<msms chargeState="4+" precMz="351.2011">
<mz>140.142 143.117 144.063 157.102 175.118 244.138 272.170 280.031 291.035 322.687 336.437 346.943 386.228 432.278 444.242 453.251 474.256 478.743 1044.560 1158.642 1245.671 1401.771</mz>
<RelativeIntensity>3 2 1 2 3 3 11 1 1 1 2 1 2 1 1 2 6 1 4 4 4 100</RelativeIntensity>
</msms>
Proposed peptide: RSPPGRPRPEPR
Confidence in the match: 90%
Modifications: none | Formula: C59H100N24O16 | Calculated monoisotopic mass: 1400.7749 Da | Precursor error: +0.3 ppm | Protein: Dendrin (DDN, O94850) | Residues: 137-148 | Precursor neutral mass: 1400.775 Da
Peak assignments:
175.118  y(1)
244.138  b(2)
272.170  y(2)
346.943  prec-NH3(4+)
474.256  y(8)-NH3(2+)
1044.560  y(9)-NH3
1158.642  y(10)
1245.671  y(11)
1401.771  prec

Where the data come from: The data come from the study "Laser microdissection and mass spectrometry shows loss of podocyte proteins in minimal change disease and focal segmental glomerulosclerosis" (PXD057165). Sample species: Homo sapiens. Observational proteomic study comparing podocyte proteins in laser-microdissected glomeruli from kidney biopsies of adults with minimal change disease and primary focal segmental glomerulosclerosis against membranous nephropathy (proteinuric control) and time-zero kidney transplant biopsies (nonproteinuric control). Each case was processed and analysed separately by label-free LC-MS/MS. The digesting enzyme was trypsin. MS used: Q Exactive.